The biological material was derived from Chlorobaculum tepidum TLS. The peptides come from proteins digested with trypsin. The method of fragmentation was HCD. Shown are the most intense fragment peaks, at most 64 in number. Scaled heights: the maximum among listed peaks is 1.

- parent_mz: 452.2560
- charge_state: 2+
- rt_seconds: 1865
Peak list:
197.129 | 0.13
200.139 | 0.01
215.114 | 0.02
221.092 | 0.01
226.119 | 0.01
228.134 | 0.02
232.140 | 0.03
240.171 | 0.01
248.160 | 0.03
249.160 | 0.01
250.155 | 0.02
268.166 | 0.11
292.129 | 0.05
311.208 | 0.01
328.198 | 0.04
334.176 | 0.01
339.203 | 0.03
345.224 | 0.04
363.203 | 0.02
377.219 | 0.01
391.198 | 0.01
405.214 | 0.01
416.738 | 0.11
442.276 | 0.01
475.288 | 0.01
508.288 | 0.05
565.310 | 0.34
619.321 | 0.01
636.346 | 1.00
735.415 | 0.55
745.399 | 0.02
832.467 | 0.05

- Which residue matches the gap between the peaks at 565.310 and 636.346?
  The two peaks differ by 71.036; this matches alanine (A), residue mass 71.037.

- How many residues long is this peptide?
  9 residues in total.

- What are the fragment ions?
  [(232.140, "y2+ +GR"), (345.224, "y3+ +I"), (508.288, "y4+ +Y"), (565.310, "y5+ +G"), (636.346, "y6+ +A"), (735.415, "y7+ +V"), (832.467, "y8+ +P"), (416.738, "y8++"), (268.166, "b3+ +APV"), (339.203, "b4+ +A"), (215.114, "y2-NH3+"), (328.198, "y3-NH3+"), (619.321, "y6-NH3+"), (250.155, "b3-H2O+"), (240.171, "a3+"), (311.208, "a4+"), (197.129, "internal PV"), (221.092, "internal GY"), (228.134, "internal VAG"), (292.129, "internal AGY"), (334.176, "internal GYI"), (391.198, "internal VAGY"), (405.214, "internal AGYI")]

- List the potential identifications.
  {"APVAGYIGR": "confident"}